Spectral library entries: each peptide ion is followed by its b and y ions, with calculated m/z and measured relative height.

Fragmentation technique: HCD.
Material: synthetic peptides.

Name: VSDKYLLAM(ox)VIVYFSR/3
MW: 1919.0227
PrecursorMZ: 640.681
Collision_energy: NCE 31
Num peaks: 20
175.119 4 y1
187.108 7 b2
262.151 2 y2
409.219 15 y3
430.230 2 b4
445.753 11 b8 2+
519.270 32 b9 2+
568.805 8 b10 2+
572.283 57 y4
625.347 2 b11 2+
671.351 100 y5
706.377 11 b6
784.435 67 y6
819.461 14 b7
883.504 30 y7
890.498 30 b8
1030.539 2 y8
1037.534 31 b9
1101.576 3 y9
1136.602 17 b10

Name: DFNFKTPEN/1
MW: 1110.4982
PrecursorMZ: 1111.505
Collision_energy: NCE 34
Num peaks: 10
133.061 4 y1
263.103 47 b2
359.156 33 y3
377.146 100 b3
460.204 17 y4
524.214 27 b4
588.299 7 y5
652.309 4 b5
735.367 8 y6
753.357 37 b6

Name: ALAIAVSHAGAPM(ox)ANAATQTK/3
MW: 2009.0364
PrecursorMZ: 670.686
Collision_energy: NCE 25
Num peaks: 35
147.113 3 y1
185.128 40 b2
248.160 3 y2
256.166 47 b3
369.250 13 b4
376.219 1 y3
440.287 5 b5
446.256 1 b10 2+
477.267 6 y4
524.758 100 y10 2+
530.301 2 b12 2+
539.355 2 b6
548.304 12 y5
560.277 5 y11 2+
603.819 3 b13 2+
619.341 10 y6
624.306 1 y13 2+
639.337 4 b14 2+
692.836 8 y14 2+
731.877 3 b16 2+
733.384 11 y7
736.352 14 y15 2+
785.886 25 y16 2+
804.421 13 y8
821.404 75 y17 2+
834.483 2 b9
877.946 28 y18 2+
881.949 3 b19 2+
891.505 7 b10
913.465 51 y19 2+
951.456 4 y9
962.542 40 b11
1048.509 11 y10
1176.568 4 y12
1247.605 2 y13

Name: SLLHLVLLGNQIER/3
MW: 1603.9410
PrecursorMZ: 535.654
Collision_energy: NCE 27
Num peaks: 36
175.119 11 y1
201.123 4 b2
209.126 1 y3 2+
273.156 4 y4 2+
282.679 1 b5 2+
304.162 25 y2
314.207 1 b3
330.177 8 y5 2+
332.213 4 b6 2+
358.688 6 y6 2+
388.755 8 b7 2+
415.230 14 y7 2+
417.246 44 y3
445.297 5 b8 2+
451.266 7 b4
471.772 3 y8 2+
473.808 2 b9 2+
530.829 4 b10 2+
545.304 25 y4
564.350 19 b5
594.859 6 b11 2+
646.378 2 y11 2+
651.401 1 b12 2+
659.347 29 y5
663.419 62 b6
702.920 4 y12 2+
716.369 100 y6
776.503 89 b7
829.453 20 y7
889.587 15 b8
942.537 4 y8
946.608 9 b9
1041.605 1 y9
1060.651 3 b10
1154.689 1 y10
1188.710 1 b11

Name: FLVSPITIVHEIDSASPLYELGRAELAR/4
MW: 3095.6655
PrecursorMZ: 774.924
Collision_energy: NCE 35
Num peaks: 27
175.119 17 y1
261.160 100 b2
280.164 7 y5 2+
358.214 3 y6 2+
359.240 4 y3
360.228 6 b3
443.267 3 y8 2+
447.260 3 b4
488.283 1 y4
559.320 2 y5
589.320 2 y10 2+
694.388 6 y12 2+
709.699 14 y19 3+
737.904 5 y13 2+
742.722 3 y20 3+
773.423 3 y14 2+
816.939 22 y15 2+
846.792 38 b23 3+
870.471 4 b24 3+
874.452 15 y16 2+
930.994 17 y17 2+
946.178 6 y26 3+
995.516 24 y18 2+
1064.045 36 y19 2+
1113.579 9 y20 2+
1220.645 3 y22 2+
1269.684 7 b23 2+

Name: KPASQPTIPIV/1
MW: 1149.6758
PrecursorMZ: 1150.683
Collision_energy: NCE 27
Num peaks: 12
226.155 1 b2
297.192 1 b3
328.223 7 y3
441.307 1 y4
512.283 23 b5
609.336 2 b6
639.408 9 y6
710.383 6 b7
823.467 100 b8
920.520 2 b9
1022.588 2 y10
1033.604 10 b10

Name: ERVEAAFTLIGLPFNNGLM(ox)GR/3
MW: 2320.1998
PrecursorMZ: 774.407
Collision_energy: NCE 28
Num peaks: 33
175.119 1 y1
232.140 4 y2
379.176 3 y3
402.206 1 b7 2+
452.730 15 b8 2+
462.721 1 y8 2+
492.260 1 y4
509.272 16 b9 2+
511.248 79 y9 2+
514.262 1 b4
549.281 5 y5
565.814 12 b10 2+
567.790 8 y10 2+
594.325 19 b11 2+
596.301 2 y11 2+
650.867 1 b12 2+
652.843 3 y12 2+
656.336 4 b6
663.324 5 y6
699.393 1 b13 2+
777.367 8 y7
803.405 6 b7
904.452 19 b8
924.436 5 y8
1017.536 29 b9
1018.535 14 y19 2+
1021.488 100 y9
1130.620 7 b10
1134.572 4 y10
1187.642 32 b11
1191.594 18 y11
1300.726 22 b12
1304.678 4 y12

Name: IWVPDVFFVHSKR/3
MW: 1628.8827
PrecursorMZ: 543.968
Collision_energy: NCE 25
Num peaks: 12
175.119 6 y1
300.171 37 b2
390.246 3 y3
399.239 11 b3
510.293 7 y8 2+
527.305 3 y4
616.333 100 y10 2+
626.373 3 y5
665.867 69 y11 2+
758.907 11 y12 2+
773.442 3 y6
920.510 5 y7

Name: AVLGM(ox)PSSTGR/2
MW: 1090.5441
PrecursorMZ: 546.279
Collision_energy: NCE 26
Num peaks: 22
171.113 27 b2
175.119 1 y1
232.140 1 y2
284.197 9 b3
302.656 2 y6 2+
333.188 1 y3
341.218 8 b4
376.174 13 y7 2+
404.685 3 y8 2+
420.220 3 y4
461.227 63 y9 2+
488.254 18 b5
507.252 2 y5
510.761 4 y10 2+
585.307 1 b6
604.305 100 y6
672.339 1 b7
751.340 10 y7
759.371 1 b8
808.362 45 y8
860.418 1 b9
921.446 25 y9